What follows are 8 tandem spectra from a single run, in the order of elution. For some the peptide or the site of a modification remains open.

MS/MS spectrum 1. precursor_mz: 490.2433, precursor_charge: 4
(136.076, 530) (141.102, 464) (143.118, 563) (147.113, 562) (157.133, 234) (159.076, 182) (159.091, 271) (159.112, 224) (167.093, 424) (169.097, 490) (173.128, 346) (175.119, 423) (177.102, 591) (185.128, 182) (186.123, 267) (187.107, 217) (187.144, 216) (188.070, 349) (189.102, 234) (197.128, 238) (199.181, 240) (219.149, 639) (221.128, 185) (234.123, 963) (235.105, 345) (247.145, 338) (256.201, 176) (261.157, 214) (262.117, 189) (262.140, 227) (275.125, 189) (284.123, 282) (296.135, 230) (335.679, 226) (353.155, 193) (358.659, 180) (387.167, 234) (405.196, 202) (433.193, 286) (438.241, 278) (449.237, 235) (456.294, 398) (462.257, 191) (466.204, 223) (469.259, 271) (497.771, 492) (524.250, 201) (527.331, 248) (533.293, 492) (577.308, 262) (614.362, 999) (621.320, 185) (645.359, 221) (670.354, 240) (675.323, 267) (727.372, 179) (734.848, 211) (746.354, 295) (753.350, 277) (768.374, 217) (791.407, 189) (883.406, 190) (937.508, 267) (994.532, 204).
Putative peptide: unassigned

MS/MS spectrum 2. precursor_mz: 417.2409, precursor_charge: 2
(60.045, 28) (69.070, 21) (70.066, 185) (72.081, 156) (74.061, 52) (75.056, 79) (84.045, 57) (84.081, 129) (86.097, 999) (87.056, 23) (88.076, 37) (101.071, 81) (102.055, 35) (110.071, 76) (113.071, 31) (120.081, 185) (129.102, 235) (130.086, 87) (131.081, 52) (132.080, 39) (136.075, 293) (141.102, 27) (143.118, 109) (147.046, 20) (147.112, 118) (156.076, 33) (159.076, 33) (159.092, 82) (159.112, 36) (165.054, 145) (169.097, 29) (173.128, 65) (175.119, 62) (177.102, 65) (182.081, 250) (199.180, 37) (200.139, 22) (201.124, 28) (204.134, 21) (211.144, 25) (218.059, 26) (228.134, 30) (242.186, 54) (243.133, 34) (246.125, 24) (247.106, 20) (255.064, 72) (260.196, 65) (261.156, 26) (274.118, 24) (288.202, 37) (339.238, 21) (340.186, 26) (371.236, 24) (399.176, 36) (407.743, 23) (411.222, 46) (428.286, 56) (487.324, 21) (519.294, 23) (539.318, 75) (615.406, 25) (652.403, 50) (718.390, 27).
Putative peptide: none found

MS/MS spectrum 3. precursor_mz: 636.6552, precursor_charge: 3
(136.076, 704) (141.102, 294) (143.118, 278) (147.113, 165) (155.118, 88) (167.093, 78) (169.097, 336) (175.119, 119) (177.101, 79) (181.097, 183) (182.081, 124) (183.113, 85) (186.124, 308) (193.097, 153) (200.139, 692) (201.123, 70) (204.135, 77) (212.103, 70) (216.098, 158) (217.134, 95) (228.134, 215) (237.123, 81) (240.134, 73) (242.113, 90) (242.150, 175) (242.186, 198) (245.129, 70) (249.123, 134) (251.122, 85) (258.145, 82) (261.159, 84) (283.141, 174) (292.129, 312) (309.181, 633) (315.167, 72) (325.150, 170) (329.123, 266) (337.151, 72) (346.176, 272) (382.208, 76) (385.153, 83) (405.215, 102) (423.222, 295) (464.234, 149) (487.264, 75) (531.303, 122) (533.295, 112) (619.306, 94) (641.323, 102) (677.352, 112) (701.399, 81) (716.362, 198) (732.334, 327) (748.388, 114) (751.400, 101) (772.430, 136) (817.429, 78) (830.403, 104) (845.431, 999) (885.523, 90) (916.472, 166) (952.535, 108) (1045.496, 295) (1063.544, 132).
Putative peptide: [Carbamidomethyl]-KLGESC[Carbamidomethyl]IFAPANVTSEK (confidence 0.70); or another sequence or form (confidence 0.30)
Marked peaks:
- 141.10: b(2)-H2O^2+
- 147.11: y(1)
- 186.12: b(1)
- 240.13: int(APA)
- 258.15: y(2)-H2O
- 283.14: int(PAN)
- 315.17: int(NVT)
- 382.21: int(PANV)
- 423.22: y(8)^2+
- 464.23: y(4)
- 677.35: y(6)
- 732.33: b(6)
- 748.39: y(7)
- 817.43: a(7)
- 845.43: b(7)
- 916.47: y(9)
- 1045.50: b(9)-H2O
- 1063.54: b(9)

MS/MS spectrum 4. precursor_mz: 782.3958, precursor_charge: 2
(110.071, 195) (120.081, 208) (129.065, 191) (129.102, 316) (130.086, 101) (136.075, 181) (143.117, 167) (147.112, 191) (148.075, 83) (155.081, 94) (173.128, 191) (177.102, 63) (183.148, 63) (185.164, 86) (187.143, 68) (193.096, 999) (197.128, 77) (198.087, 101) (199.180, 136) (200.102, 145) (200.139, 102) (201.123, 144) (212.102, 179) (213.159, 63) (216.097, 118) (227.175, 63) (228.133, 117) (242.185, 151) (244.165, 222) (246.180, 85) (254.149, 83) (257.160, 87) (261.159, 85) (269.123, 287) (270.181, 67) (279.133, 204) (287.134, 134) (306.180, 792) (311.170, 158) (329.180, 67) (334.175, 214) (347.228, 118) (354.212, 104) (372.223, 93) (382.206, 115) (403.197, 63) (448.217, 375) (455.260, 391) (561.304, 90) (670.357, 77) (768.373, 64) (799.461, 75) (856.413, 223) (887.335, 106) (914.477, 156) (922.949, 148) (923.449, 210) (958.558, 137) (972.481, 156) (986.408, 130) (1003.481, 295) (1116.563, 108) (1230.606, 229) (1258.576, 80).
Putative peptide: [Carbamidomethyl]-YLNIFGESQPNPK (confidence 0.70); or another sequence or form (confidence 0.30)
Marked peaks:
- 120.08: imm F
- 129.10: y(1)-H2O
- 130.09: y(1)-NH3
- 136.08: imm Y
- 147.11: y(1)
- 193.10: a(1)
- 198.09: int(SQ-H2O)
- 200.14: int(LN-CO)
- 212.10: int(PN)
- 216.10: int(SQ)
- 228.13: int(LN)
- 244.17: y(2)
- 261.16: int(IF)
- 306.18: a(2)
- 334.18: b(2)
- 448.22: b(3)
- 455.26: y(4)
- 561.30: b(4)
- 856.41: y(8)
- 1003.48: y(9)
- 1116.56: y(10)
- 1230.61: y(11)

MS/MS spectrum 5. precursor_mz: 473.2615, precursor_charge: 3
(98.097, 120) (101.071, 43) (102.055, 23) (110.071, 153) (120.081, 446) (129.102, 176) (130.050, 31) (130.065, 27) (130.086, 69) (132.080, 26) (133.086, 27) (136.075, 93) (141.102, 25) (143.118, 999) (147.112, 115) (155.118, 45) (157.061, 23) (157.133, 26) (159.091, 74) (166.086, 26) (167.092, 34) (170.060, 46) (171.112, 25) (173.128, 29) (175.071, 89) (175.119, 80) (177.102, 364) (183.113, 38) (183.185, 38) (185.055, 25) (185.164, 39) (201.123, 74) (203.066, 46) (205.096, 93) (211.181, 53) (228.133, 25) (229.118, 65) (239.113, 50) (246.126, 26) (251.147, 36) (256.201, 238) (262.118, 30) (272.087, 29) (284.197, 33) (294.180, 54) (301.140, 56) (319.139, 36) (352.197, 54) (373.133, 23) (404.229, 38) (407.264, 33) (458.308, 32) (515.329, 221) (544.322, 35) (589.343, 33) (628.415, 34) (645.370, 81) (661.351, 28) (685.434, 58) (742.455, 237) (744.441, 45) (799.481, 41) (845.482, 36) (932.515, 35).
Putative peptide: [Carbamidomethyl]-LLDSSTVTHLFK (confidence 0.75); or another sequence or form (confidence 0.25)
Marked peaks:
- 110.07: imm H
- 120.08: imm F
- 129.10: y(1)-H2O
- 130.09: y(1)-NH3
- 143.12: a(1)
- 147.11: y(1)
- 157.06: int(SS-H2O)
- 171.11: b(1)
- 173.13: int(TV-CO)
- 175.07: int(SS)
- 183.11: int(TV-H2O)
- 185.06: int(DS-H2O)
- 201.12: int(TV)
- 203.07: int(DS)
- 229.12: int(LD)
- 239.11: int(TH)
- 251.15: int(HL)
- 256.20: a(2)
- 284.20: b(2)
- 294.18: y(2)
- 352.20: int(THL)
- 407.26: y(3)
- 544.32: y(4)
- 645.37: y(5)
- 744.44: y(6)
- 845.48: y(7)
- 932.52: y(8)

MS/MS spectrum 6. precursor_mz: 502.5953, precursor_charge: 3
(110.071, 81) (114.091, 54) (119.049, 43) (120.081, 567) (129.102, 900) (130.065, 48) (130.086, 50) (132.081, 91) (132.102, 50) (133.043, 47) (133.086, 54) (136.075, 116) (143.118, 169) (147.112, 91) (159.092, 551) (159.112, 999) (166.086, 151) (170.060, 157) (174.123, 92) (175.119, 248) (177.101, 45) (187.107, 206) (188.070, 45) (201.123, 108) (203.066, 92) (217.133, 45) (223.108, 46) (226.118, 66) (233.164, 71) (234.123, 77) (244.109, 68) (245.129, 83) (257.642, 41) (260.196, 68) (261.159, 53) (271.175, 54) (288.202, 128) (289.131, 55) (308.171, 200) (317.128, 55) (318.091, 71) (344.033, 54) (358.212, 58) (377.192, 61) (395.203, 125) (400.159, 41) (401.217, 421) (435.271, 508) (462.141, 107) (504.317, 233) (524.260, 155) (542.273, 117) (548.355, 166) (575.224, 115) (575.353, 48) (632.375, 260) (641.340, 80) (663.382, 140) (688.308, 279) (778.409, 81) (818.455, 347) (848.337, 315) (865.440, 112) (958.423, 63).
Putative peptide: [Carbamidomethyl]-LHSFVSDDIFLR (confidence 0.65); or LH[Carbamidomethyl]SFVSDDIFLR (confidence 0.10); or another sequence or form (confidence 0.25)
Positional isomers that this scan does not fully resolve.
Marked peaks (best match):
- 110.07: imm H
- 120.08: imm F
- 143.12: a(1)
- 175.12: y(1)
- 271.18: y(2)-NH3
- 288.20: y(2)
- 308.17: b(2)
- 318.09: int(SDD)
- 377.19: b(3)-H2O
- 395.20: b(3)
- 435.27: y(3)
- 524.26: b(4)-H2O
- 542.27: b(4)
- 548.36: y(4)
- 641.34: b(5)
- 663.38: y(5)
- 778.41: y(6)
- 865.44: y(7)
- 958.42: b(8)

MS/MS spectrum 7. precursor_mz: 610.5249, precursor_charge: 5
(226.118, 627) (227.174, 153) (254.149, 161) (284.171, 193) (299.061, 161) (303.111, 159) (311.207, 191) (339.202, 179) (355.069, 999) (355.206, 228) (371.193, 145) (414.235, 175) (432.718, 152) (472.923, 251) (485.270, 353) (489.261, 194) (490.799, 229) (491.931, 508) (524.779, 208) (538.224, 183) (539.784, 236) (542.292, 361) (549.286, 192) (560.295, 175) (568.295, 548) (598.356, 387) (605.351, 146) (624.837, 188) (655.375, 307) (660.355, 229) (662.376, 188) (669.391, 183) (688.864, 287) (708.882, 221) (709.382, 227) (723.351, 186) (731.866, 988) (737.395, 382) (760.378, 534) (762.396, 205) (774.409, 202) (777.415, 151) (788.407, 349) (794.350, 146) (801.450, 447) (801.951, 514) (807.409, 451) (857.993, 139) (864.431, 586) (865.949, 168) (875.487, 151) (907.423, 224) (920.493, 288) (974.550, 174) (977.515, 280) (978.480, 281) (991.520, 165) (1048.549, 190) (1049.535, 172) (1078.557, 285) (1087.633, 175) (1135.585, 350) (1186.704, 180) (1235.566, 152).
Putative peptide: KVADALANAAGHLDDLPGALSALSDLH[Carbamidomethyl]AHK (confidence 0.85); or another sequence or form (confidence 0.15)
Marked peaks:
- 226.12: int(PGA)
- 284.17: y(2)
- 339.20: int(LPGA)
- 355.21: y(3)
- 371.19: int(ADAL)
- 414.24: b(4)
- 432.72: y(7)^2+
- 485.27: b(5)
- 489.26: y(8)^2+
- 491.93: y(14)^3+
- 524.78: y(9)^2+
- 549.29: y(4)
- 560.30: b(12)^2+
- 568.30: y(10)^2+
- 598.36: b(6)
- 624.84: y(11)^2+
- 660.36: y(12)^2+
- 662.38: y(5)
- 669.39: b(7)
- 688.86: y(13)^2+
- 723.35: b(15)-NH3^2+
- 731.87: b(15)^2+
- 737.40: y(14)^2+
- 760.38: y(6)-NH3
- 788.41: b(16)^2+
- 864.43: y(7)
- 977.52: y(8)
- 1048.55: y(9)
- 1135.59: y(10)

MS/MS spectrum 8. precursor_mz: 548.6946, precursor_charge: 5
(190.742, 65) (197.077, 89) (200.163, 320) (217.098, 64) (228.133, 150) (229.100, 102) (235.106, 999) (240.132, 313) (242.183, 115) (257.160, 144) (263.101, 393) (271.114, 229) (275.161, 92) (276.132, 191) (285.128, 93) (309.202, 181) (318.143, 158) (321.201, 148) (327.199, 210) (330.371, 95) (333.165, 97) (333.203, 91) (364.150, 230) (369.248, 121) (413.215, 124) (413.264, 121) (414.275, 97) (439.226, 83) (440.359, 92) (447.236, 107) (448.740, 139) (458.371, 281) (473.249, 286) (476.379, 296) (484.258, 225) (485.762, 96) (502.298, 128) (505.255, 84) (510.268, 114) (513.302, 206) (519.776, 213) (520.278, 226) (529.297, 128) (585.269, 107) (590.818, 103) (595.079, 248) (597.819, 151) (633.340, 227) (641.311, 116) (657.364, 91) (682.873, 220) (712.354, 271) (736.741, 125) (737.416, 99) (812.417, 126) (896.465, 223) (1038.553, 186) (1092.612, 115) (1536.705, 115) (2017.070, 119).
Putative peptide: DFTPAAQAAFQKVVAGVAAALAH[Carbamidomethyl]KYH (confidence 0.80); or DFTPAAQAAFQKVVAGVAAALAHKYH[Carbamidomethyl] (confidence 0.05)
Positional isomers that this scan does not fully resolve.
Marked peaks (best match):
- 228.13: int(VAG)
- 235.11: a(2)
- 240.13: int(PAA)
- 263.10: b(2)
- 364.15: b(3)
- 413.22: y(6)^2+
- 439.23: int(PAAQA)
- 447.24: y(3)
- 448.74: y(7)^2+
- 484.26: y(8)^2+
- 510.27: int(PAAQAA)
- 519.78: y(9)^2+
- 520.28: y(9)^2+ isotope
- 585.27: b(6)-H2O
- 597.82: y(11)^2+
- 633.34: y(12)^2+
- 641.31: y(4)
- 682.87: y(13)^2+
- 712.35: y(5)
- 736.74: y(21)^3+
- 896.47: y(7)
- 1038.55: y(9)

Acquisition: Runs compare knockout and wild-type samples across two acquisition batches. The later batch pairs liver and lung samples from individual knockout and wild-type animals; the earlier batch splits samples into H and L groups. Recorded for this sample: material: liver. Digested with trypsin. Fragmentation type: HCD.